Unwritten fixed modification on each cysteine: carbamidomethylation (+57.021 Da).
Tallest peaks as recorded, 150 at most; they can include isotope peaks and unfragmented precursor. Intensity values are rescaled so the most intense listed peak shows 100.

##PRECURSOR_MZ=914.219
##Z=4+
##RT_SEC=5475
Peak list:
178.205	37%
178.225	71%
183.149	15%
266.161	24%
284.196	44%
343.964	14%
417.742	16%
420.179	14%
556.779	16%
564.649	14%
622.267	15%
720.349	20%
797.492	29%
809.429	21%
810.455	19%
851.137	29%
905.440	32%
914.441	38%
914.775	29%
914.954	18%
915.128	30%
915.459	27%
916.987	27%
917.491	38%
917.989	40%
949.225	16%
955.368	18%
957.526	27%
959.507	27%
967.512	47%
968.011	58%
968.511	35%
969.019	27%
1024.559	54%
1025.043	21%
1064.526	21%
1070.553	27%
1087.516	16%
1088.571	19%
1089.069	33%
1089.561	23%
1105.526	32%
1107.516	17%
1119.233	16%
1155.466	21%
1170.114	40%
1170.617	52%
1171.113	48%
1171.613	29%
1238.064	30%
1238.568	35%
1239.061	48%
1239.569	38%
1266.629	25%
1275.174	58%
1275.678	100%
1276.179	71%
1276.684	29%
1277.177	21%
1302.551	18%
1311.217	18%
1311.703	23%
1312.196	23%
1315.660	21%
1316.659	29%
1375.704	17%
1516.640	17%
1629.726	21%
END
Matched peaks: 797.492 [y8], 957.526 [y9], 809.429 [y14++], 916.987 [y16++], 967.512 [y17++], 1088.571 [y19++], 1170.114 [y20++], 1275.174 [y22++], 284.196 [b3], 720.349 [b7], 905.440 [b9], 1105.526 [b11], 1315.660 [b13], 1087.516 [b11-H2O], 917.491 [y16++ iso1], 917.989 [y16++ iso2], 968.011 [y17++ iso1], 968.511 [y17++ iso2], 969.019 [y17++ iso3], 1089.069 [y19++ iso1], 1170.617 [y20++ iso1], 1171.113 [y20++ iso2], 1171.613 [y20++ iso3], 1275.678 [y22++ iso1], 1276.179 [y22++ iso2], 1276.684 [y22++ iso3], 1316.659 [b13 iso1]
Rank 1: GIIYGTDGQEAPIYELTSQFTGLK[GG]CPSLAGKPK
Confidence: 0.85
Matched intensity: 50%
Backbone bonds with an ion: 11 of 32
Protein: Caspase-8 (CASP8, Q14790)
Protein positions: 321-353
Organism: Homo sapiens
Order not fixed by the main ion series: G1-I3, Y4-D7, G8-Q9, E10-A11, P12-I13, E15-L16, S18-Q19, F20-K24, P26-K33

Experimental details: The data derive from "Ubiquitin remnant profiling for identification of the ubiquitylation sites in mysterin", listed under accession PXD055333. The specimen is from Homo sapiens. The study maps ubiquitylation sites in the ubiquitin ligase mysterin by ubiquitin remnant (K-ε-GG) profiling. HEK293T cells transiently expressed FLAG-tagged wild-type mysterin or its RING finger, RZ finger, ATPase, or combined mutants, or an empty mock control, each in duplicate. Experimental condition: strain: HEK293T; material: cells; genotype: mysterin RING finger mutant (H4014N) overexpression; extract: K-ε-GG ubiquitin remnant peptide enrichment. The proteins had been digested by trypsin. Instrument = Orbitrap Fusion Lumos; fragmentation = HCD.